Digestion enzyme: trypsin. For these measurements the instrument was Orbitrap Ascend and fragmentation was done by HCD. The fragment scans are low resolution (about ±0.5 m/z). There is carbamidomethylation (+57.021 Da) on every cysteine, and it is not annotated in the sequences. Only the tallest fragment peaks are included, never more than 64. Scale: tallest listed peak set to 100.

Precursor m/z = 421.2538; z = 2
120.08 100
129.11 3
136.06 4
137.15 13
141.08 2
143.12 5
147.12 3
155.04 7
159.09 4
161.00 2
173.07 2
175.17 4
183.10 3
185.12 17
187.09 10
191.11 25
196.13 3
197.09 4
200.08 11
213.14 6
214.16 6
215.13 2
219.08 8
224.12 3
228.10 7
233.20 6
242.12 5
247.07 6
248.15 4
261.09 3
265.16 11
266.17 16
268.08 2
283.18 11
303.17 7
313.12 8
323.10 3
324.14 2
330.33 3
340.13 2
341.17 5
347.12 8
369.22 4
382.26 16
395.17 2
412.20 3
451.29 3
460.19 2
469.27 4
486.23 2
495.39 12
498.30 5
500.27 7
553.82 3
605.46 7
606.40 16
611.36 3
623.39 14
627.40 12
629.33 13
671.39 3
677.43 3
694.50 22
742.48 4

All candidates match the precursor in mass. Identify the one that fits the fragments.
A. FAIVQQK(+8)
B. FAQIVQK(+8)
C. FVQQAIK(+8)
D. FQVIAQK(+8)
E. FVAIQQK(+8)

Candidate B, FAQIVQK(+8).

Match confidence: high
Matched peaks: 137.15 [y1-H2O] | 155.04 [y1] | 191.11 [a2] | 219.08 [b2] | 265.16 [y2-H2O] | 266.17 [y2-NH3] | 283.18 [y2] | 347.12 [b3] | 382.26 [y3] | 460.19 [b4] | 495.39 [y4] | 606.40 [y5-NH3] | 623.39 [y5] | 677.43 [y6-NH3] | 694.50 [y6]